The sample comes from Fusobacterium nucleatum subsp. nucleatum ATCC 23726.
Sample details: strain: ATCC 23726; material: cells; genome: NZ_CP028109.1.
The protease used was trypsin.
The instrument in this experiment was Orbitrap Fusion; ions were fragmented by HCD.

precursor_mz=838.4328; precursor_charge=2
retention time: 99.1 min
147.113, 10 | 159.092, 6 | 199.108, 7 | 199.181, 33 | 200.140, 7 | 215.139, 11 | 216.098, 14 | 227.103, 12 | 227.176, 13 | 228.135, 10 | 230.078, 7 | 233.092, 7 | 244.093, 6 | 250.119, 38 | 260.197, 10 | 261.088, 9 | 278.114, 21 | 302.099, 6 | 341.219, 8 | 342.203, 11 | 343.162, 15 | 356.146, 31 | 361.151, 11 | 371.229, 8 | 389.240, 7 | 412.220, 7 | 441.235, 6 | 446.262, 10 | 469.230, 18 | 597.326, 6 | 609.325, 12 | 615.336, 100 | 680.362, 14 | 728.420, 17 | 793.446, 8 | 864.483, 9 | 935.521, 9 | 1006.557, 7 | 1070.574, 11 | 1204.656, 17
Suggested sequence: NYTNIDNIIPEELK, very high
Modified residues: none; Chemical formula: C74H118N18O26; Mass error: +2.7 ppm; Intensity explained: 74%; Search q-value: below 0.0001; Protein: Disulfide isomerase (HMPREF0397_0026, D5R9Z1); Organism: Fusobacterium nucleatum; Precursor neutral mass: 1674.851 Da; Order taken from the database: N1-Y2, T3-I5, D6-I8, P10-E11
What each peak is: y5 615.34, a2 250.12, internal-II-CO 199.18, internal-PEE 356.15, b2 278.11, internal-IPEE 469.23, y6 728.42, internal-NID 343.16, internal-TN 216.10, internal-II 227.18, internal-PE 227.10, y9 1070.57, b3-H2O 361.15, internal-NI 228.14, y1 147.11, y2 260.20, b2-NH3 261.09, y3-H2O 371.23, internal-NII 341.22, y3 389.24, internal-NI-CO 200.14, internal-DN 230.08, internal-PE-CO 199.11, y5-H2O 597.33